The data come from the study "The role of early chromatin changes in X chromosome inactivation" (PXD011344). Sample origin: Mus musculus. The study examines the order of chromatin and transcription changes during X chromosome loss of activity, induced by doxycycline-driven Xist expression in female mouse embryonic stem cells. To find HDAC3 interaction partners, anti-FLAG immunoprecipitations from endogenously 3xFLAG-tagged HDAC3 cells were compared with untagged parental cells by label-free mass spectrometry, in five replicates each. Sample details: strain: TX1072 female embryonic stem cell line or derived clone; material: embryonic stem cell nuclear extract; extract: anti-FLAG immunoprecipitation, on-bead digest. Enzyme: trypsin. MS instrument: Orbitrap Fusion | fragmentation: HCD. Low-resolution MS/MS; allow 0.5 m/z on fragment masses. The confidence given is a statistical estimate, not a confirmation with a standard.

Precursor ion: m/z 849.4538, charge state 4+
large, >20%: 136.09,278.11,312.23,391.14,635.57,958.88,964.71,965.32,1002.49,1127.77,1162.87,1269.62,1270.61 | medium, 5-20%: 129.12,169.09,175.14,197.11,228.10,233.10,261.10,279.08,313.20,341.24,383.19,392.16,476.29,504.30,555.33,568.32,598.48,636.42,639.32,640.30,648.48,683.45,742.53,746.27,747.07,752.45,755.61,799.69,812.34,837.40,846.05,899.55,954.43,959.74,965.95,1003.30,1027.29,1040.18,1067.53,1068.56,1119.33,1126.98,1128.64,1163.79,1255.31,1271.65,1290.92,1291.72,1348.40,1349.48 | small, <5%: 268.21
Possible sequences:
#1 YNILPVADGKAPFALQVNTLPLNFDKAGDHR	strong
Mods: none; Chemical formula: C155H240N42O44; Precursor mass error: +0.8 ppm; Bonds covered: 14 of 30; Species: Mus musculus; Order not shown by the fragments: Y1-N2, P5-V6, A7-D8, G9-K10, P12-V17, T19-L20, P21-D25, A27-D29
Annotation: 136.09 immonium Y, 175.14 y1, 261.10 b2-NH3, 278.11 b2, 312.23 y2, 391.14 b3, 392.16 b3 M+1, 476.29 a4, 504.30 b4, 555.33 y5, 635.57 y11^2, 683.45 y6, 742.53 y13^2, 799.69 y14^2, 837.40 y23^3, 899.55 b17^2, 964.71 y27^3, 1002.49 y28^3, 1040.18 y29^3, 1126.98 y20^2, 1162.87 y21^2, 1255.31 y23^2, 1269.62 y11, 1270.61 y11 M+1, 1348.40 y25^2